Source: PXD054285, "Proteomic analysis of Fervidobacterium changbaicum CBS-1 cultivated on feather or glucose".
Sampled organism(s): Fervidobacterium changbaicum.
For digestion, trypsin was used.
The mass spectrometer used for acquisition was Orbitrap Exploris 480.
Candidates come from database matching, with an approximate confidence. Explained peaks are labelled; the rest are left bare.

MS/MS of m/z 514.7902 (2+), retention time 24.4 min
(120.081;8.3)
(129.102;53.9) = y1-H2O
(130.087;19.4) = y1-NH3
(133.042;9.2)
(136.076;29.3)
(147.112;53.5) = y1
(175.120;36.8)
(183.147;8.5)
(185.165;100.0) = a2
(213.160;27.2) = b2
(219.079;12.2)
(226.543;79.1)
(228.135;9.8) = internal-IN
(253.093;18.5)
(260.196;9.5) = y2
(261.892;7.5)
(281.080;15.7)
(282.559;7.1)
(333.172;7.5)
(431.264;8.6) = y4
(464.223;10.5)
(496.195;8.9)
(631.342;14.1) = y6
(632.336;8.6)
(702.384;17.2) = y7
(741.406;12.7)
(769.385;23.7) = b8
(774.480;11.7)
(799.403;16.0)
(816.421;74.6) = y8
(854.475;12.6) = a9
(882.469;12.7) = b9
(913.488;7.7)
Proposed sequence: VINAAENGIK
Posterior probability: 99%
Chemical formula: C44H77N13O15
Calculated mass: 1027.5662 Da
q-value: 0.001
Protein: DegV family protein (CBS1_09840, A0ABX5QU67)
Location: 129-138
Species: Fervidobacterium changbaicum
Neutral mass: 1027.566 Da